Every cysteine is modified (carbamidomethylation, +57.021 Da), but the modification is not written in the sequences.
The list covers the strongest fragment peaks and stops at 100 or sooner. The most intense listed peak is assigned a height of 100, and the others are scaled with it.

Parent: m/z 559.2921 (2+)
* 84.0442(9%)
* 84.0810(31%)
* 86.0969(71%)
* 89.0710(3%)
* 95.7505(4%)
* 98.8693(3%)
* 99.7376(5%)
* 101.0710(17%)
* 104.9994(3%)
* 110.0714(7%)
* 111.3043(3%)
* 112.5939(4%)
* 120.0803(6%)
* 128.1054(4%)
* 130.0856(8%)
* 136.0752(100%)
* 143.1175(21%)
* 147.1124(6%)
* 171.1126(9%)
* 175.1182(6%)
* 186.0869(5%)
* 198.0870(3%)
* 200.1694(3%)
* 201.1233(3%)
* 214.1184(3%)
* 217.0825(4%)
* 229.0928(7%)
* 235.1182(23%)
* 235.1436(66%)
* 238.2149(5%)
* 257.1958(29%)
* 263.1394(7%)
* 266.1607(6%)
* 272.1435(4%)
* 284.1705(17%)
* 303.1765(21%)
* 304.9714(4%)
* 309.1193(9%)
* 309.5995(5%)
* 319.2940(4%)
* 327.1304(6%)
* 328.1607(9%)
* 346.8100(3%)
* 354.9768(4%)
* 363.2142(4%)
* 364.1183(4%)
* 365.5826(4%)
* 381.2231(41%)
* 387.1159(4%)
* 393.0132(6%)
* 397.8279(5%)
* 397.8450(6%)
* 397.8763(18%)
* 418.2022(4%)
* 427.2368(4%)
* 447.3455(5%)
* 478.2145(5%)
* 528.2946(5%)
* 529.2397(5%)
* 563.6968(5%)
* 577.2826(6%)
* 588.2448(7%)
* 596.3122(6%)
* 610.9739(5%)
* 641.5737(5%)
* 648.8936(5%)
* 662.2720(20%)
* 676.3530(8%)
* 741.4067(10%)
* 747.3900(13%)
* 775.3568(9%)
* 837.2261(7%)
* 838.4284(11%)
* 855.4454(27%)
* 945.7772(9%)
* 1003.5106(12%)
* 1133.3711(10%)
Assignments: 147.1124 y1 +K; 284.1705 y2 +H; 381.2231 y3 +P; 528.2946 y4 +F; 741.4067 y6 +NV; 855.4454 y7 +N; 263.1394 b2 +YV; 130.0856 y1-NH3; 266.1607 y2-H2O; 363.2142 y3-H2O; 838.4284 y7-NH3; 235.1436 a2; 328.1607 internal VNN; 84.0810 immonium K-NH3; 110.0714 immonium H; 120.0803 immonium F; 136.0752 immonium Y
ID: YVNNVFPHK, probability 0.99
Theoretical neutral mass: 1116.5716 Da
Precursor mass error: -1.8 ppm
Matched intensity: 42%
Bond coverage: 6 of 8
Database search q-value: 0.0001
Protein: Inorganic pyrophosphatase (A0A3Q0KVG2)
Residues: 97-105

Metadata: Species: Schistosoma mansoni. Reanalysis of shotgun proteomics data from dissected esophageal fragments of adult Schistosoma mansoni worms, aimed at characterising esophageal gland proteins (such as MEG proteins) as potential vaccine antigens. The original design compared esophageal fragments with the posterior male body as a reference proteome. Experimental condition: material: esophageal fragment of adult worm; time: adult, 45 days after mouse infection. Protease used: trypsin. Data acquired on Q Exactive HF.